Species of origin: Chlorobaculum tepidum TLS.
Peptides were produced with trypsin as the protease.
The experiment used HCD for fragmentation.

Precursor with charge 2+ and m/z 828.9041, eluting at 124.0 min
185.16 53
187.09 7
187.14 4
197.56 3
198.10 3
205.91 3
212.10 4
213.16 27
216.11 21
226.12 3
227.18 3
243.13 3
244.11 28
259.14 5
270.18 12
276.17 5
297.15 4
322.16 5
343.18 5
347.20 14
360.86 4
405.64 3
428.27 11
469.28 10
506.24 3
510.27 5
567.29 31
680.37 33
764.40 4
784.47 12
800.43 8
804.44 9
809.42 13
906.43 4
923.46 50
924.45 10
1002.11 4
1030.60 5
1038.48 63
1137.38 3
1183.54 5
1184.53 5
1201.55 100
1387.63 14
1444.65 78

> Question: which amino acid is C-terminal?
The residue is arginine (R).

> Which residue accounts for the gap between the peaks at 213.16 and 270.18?
gap=57.02; residue=glycine (G); residue mass=57.02

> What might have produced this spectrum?
IVGWYDNELGYATR (prob. 0.99)

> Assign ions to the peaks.
185.16: a2 | 213.16: b2 | 216.11: int. GW-CO | 243.13: int. EL | 244.11: int. GW | 259.14: y2-NH3 | 270.18: b3 | 276.17: y2 | 343.18: int. VGW | 347.20: y3 | 506.24: int. VGWY | 510.27: y4 | 567.29: y5 | 680.37: y6 | 809.42: y7 | 906.43: y8-NH3 | 923.46: y8 | 1038.48: y9 | 1183.54: y10-H2O | 1184.53: y10-NH3 | 1201.55: y10 | 1387.63: y11 | 1444.65: y12

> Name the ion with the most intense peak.
The ion observed at m/z 1201.55 is y10. It represents the last 10 residues (YDNELGYATR), charge 1+.

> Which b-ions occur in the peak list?
b2 and b3.

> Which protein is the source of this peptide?
Glyceraldehyde-3-phosphate dehydrogenase (gapA, Q8KCE2), residues 309 to 322.

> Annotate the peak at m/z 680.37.
At m/z 680.37: y6, corresponding to the last 6 residues (LGYATR), charge 1+.